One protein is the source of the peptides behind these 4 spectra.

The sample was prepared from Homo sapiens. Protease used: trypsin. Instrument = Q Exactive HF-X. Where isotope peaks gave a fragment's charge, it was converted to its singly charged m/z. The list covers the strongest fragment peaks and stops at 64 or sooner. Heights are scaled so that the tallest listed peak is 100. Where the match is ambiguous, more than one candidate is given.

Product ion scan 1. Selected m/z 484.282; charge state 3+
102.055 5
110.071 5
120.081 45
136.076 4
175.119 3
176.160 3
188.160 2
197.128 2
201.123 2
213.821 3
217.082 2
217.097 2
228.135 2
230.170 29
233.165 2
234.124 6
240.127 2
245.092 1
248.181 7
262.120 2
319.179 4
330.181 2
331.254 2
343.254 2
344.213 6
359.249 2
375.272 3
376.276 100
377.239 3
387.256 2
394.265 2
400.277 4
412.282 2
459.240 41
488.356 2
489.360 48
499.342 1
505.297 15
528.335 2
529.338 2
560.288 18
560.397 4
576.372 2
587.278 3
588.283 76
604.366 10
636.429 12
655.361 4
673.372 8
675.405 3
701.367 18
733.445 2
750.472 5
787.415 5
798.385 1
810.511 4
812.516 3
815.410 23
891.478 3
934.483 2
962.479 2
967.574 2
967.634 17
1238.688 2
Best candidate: [TMT6plex]-NDEINFLK[TMT6plex]
ID confidence: confident
Not ruled out: none found
Ion assignments:
Imm-E: 102.06
Imm-F: 120.08
int IN: 228.14
intact tag: 230.17
int NF-CO: 234.12
int NF: 262.12
b1: 344.21
y1-NH3: 359.25
y1: 376.28
b2: 459.24
y2: 489.36
a3: 560.29
b3: 588.28
y3: 636.43
a4: 673.37
b4: 701.37
y4-NH3: 733.45
y4: 750.47
a5: 787.42
b5-NH3: 798.39
b5: 815.41
a6: 934.48
b6: 962.48

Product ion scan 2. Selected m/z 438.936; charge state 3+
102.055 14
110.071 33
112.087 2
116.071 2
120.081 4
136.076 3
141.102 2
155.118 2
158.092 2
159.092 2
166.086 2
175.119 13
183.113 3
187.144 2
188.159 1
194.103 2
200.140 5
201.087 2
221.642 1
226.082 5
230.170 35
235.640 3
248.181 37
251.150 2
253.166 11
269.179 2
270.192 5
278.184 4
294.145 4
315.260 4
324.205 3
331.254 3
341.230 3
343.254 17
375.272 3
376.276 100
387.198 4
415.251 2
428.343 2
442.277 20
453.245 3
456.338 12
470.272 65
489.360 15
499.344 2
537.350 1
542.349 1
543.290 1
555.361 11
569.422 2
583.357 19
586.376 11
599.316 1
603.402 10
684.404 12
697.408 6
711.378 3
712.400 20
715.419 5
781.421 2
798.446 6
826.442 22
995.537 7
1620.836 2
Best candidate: LRAEIENIK[TMT6plex]
ID confidence: confident
Not ruled out: none found
Ion assignments:
Imm-E: 102.06
Imm-R-NH3: 112.09
int AE: 201.09
intact tag: 230.17
b4²⁺: 235.64
b2-NH3: 253.17
b2: 270.19
b3-NH3: 324.21
b3: 341.23
y1: 376.28
a4: 442.28
b4-NH3: 453.25
b4: 470.27
y2: 489.36
a5: 555.36
b5: 583.36
y3-NH3: 586.38
y3: 603.40
a6: 684.40
b6: 712.40
y4-NH3: 715.42
a7: 798.45
b7: 826.44

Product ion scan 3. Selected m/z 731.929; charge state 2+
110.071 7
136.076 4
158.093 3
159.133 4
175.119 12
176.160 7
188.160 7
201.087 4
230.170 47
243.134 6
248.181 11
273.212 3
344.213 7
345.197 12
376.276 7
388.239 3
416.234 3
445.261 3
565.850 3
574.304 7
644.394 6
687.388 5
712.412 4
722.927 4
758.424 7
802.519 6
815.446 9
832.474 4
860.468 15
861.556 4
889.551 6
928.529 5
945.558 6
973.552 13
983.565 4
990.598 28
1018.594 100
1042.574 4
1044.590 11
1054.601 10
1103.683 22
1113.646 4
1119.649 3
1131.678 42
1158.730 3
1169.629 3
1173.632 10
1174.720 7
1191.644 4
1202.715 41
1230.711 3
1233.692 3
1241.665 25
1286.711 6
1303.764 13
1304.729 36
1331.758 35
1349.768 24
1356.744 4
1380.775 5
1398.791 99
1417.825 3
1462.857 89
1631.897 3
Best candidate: [TMT6plex]-NTK[TMT6plex]SEIAEL
ID confidence: confident
Not ruled out: none found
Ion assignments:
intact tag: 230.17
y2-H2O: 243.13
b1: 344.21
b2: 445.26
y5: 574.30
parent-H2O²⁺: 722.93
b3: 802.52
a4: 861.56
b4: 889.55
a5: 990.60
b5: 1018.59
a6: 1103.68
y8: 1119.65
b6: 1131.68
a7: 1174.72
b7: 1202.72
a8: 1303.76
b8: 1331.76
parent: 1462.86

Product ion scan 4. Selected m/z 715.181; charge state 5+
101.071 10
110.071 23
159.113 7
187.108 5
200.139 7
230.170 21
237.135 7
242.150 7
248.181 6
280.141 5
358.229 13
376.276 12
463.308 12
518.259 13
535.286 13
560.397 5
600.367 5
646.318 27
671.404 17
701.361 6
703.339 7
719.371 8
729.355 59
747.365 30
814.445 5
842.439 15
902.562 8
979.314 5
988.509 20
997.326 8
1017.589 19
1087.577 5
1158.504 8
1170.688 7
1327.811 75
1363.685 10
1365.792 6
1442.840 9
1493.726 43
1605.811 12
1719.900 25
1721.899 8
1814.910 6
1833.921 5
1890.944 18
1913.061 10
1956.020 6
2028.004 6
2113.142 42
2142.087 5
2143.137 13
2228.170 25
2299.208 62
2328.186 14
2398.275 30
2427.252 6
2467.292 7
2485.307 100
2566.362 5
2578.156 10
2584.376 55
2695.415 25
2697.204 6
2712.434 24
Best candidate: [TMT6plex]-QC[Carbamidomethyl]QTLQVSVADAEQRGEN[Deamidated]ALK[TMT6plex]DAHSK[TMT6plex]
ID confidence: probable
Not ruled out: none found
Ion assignments:
Imm-Q: 101.07
Imm-H: 110.07
int VS-CO: 159.11
int VS: 187.11
intact tag: 230.17
int LQ: 242.15
b1: 358.23
y1: 376.28
y2: 463.31
b2: 518.26
y3: 600.37
b3: 646.32
y4: 671.40
a4: 719.37
b4-H2O: 729.36
b4: 747.37
b5-H2O: 842.44
b6: 988.51
b7: 1087.58
y8: 1327.81
y9: 1442.84
y13: 1913.06
y15: 2113.14
y16: 2228.17
y17: 2299.21
y18: 2398.28
y19-H2O: 2467.29
y19: 2485.31
y20-H2O: 2566.36
y20: 2584.38
y21-NH3: 2695.42
y21: 2712.43

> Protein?
Keratin, type II cytoskeletal 4 (KRT4, P19013).

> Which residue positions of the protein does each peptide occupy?
NDEINFLK (266-273), NTKSEIAEL (350-358), LRAEIENIK (365-373), QCQTLQVSVADAEQRGENALKDAHSK (375-400).

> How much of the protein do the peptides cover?
52 of 520 residues (10%).